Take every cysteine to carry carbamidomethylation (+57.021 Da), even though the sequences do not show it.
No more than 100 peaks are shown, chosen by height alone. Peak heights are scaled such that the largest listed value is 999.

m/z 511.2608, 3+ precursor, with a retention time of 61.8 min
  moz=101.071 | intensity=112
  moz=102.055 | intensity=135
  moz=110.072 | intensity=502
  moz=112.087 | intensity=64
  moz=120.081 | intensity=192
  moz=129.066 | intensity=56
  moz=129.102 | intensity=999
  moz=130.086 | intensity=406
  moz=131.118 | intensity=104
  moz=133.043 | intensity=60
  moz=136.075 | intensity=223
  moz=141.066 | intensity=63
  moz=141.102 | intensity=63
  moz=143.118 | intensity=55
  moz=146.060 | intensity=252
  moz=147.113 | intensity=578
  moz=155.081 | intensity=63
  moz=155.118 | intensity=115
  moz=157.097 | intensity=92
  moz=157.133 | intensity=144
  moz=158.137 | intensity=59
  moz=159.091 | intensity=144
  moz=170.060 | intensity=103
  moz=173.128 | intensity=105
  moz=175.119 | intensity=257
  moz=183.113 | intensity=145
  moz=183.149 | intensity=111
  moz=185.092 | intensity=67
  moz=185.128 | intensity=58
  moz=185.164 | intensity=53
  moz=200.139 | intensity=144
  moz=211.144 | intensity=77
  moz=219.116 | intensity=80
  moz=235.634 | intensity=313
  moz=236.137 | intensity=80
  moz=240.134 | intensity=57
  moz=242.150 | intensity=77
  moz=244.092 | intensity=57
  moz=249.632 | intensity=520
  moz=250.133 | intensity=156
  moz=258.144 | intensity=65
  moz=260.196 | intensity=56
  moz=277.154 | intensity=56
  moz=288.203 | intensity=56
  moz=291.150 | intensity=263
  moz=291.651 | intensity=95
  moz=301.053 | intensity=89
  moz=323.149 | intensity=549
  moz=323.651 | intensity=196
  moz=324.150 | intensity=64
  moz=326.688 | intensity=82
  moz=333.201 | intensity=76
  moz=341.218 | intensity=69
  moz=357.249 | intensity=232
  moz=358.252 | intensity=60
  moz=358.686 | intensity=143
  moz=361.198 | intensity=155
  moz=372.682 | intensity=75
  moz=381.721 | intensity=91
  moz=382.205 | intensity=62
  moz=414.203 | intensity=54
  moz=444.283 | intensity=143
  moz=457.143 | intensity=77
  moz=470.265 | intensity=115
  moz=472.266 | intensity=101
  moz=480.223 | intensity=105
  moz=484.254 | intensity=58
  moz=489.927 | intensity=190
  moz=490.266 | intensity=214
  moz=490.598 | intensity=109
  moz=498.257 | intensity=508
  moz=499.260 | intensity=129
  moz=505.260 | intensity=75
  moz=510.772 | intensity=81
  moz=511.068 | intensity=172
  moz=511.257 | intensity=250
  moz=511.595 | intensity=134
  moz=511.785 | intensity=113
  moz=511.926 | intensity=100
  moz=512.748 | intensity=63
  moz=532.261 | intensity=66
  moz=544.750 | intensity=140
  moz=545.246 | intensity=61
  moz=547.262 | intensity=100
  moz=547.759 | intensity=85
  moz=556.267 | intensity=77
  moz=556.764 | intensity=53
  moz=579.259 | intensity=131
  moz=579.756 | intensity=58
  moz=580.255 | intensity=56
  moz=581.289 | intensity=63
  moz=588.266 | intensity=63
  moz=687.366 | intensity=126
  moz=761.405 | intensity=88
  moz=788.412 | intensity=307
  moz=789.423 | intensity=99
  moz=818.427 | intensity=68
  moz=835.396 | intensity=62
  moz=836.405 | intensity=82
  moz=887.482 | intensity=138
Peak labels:
147.11,y1
260.20,y2
357.25,y3
444.28,y4
687.37,y6
788.41,y7
887.48,y8
361.20,b3
498.26,b4
249.63,b4²⁺
323.15,b5²⁺
372.68,b6²⁺
544.75,b9²⁺
588.27,b10²⁺
129.10,y1-H2O
130.09,y1-NH3
414.20,b7-H2O²⁺
579.26,b10-H2O²⁺
333.20,a3
470.27,a4
489.93,precursor-CH4SO³⁺
505.26,precursor-H2O³⁺
511.26,precursor³⁺
157.10,internal-SP-CO
183.15,internal-PL-CO
185.09,internal-SP
211.14,internal-PL
244.09,internal-NE
102.06,Imm-E
110.07,Imm-H
112.09,Imm-R-NH3
120.08,Imm-F
250.13,b4²⁺+i
323.65,b5²⁺+i
324.15,b5²⁺+2i
358.25,y3+i
490.27,precursor-CH4SO³⁺+i
490.60,precursor-CH4SO³⁺+2i
499.26,b4+i
511.60,precursor³⁺+i
511.93,precursor³⁺+2i
579.76,b10-H2O²⁺+i
580.26,b10-H2O²⁺+2i
Best hit: RGFHM(+15.99)VTNESPLK
Chance of being right: 0.99
Other contenders: n/a
PTMs: oxidation on M5; Formula: C66H106N20O20S; Calculated monoisotopic mass: 1530.7613 Da; Precursor mass error: -0.5 ppm; Bond coverage: 9 of 12; From protein: Ubiquitin-protein ligase E3A (UBE3A, Q05086); Location: 735-747; Taxon: Homo sapiens; Order not shown by the fragments: R1-F3, N8-E9

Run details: In terms of species, the sample is from Homo sapiens. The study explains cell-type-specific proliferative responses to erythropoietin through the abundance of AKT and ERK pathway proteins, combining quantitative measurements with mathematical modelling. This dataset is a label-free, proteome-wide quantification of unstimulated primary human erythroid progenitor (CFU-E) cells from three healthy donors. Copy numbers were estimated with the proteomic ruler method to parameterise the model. Recorded for this sample: strain: primary erythroid progenitor (CFU-E) cells; material: whole cell lysate; clinical group: healthy donor; treatment: unstimulated, growth factor deprived; method: label-free LC-MS/MS, Q Exactive. Proteolytic enzyme: trypsin. The experiment used HCD for fragmentation.